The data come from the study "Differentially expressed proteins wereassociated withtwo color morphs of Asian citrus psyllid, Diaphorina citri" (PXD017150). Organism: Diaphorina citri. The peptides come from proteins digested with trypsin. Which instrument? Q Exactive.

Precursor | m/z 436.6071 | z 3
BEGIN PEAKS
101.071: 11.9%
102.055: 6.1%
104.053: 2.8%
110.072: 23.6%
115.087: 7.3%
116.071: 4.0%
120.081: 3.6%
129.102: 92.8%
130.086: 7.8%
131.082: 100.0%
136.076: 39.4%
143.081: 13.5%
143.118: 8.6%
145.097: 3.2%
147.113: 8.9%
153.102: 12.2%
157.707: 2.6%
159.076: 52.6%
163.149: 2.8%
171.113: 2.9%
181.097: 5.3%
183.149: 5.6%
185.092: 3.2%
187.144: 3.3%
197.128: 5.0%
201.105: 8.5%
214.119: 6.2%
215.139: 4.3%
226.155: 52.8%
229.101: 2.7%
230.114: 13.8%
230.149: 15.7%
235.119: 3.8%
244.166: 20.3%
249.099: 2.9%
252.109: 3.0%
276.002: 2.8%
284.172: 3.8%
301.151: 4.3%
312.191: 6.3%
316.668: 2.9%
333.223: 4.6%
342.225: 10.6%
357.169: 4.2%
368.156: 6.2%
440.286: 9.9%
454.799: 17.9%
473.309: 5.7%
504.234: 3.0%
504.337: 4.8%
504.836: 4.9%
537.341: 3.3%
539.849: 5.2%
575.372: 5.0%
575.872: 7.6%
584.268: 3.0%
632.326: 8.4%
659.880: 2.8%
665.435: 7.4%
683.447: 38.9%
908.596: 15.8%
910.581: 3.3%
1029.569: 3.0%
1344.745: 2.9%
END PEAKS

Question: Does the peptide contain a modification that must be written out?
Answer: No, there is none to report.

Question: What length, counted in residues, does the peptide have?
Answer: 13 residues in total.

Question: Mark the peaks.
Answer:
ion	m/z
int. AA-CO	115.087
y1-H2O	129.102
y1-NH3	130.086
a2	131.082
int. AA	143.081
int. AV-CO	143.118
y1	147.113
b2	159.076
int. AV	171.113
int. IT-CO	187.144
int. VP	197.128
int. AAA	214.119
int. IT	215.139
y2-H2O	226.155
b3	230.114
int. TK	230.149
y2	244.166
b4	301.151
int. PIT	312.191
y6-H2O++	333.223
y6++	342.225
int. KPIT	440.286
y8++	454.799
y4	473.309
y9++	504.337
y9++ iso1	504.836
int. PKPIT	537.341
y10++	539.849
y11++	575.372
y6-H2O	665.435
y6	683.447
y8	908.596

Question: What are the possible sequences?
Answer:
#1 SAAAVPKPITKPK, firm, 99%

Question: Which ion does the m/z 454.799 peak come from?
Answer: Ion: y8++. m/z: 454.799. Corresponds to the last 8 residues (PKPITKPK), charge 2+.